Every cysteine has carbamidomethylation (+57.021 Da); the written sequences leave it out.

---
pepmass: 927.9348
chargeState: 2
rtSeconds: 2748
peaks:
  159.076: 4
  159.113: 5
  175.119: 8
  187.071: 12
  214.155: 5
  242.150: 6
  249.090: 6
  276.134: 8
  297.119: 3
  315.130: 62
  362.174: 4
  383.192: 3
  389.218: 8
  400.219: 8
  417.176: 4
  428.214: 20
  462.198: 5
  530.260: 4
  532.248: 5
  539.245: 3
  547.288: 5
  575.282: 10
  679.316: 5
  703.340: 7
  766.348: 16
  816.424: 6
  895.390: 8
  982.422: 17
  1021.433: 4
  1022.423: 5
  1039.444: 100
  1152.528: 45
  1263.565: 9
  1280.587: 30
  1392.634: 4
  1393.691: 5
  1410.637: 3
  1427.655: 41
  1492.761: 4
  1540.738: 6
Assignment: GEQIFQIGSESFNNER, almost certain, 99%
Chemical formula: C79H119N23O29; Share of listed intensity explained: 90%; Bond coverage: 12 of 15; Organism: Cupriavidus necator; Precursor neutral mass: 1853.855 Da; Stretches of unproven order: G1-E2, N13-E15
Assignments:
159.076: a2
175.119: y1
187.071: b2
214.155: QI-CO internal
242.150: QI internal
276.134: FQ internal
297.119: b3-H2O
315.130: b3
389.218: QIF internal
400.219: a4
428.214: b4
532.248: y4
547.288: a5
575.282: b5
679.316: y5
703.340: b6
766.348: y6
816.424: b7
895.390: y7
982.422: y8
1021.433: y9-H2O
1022.423: y9-NH3
1039.444: y9
1152.528: y10
1263.565: y11-NH3
1280.587: y11
1410.637: y12-NH3
1427.655: y12
1540.738: y13

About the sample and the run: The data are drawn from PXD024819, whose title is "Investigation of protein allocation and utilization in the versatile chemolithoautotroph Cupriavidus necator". The sample originates from Cupriavidus necator H16. Proteolysis: trypsin. Precursors were fragmented using HCD; instrument: Q Exactive HF.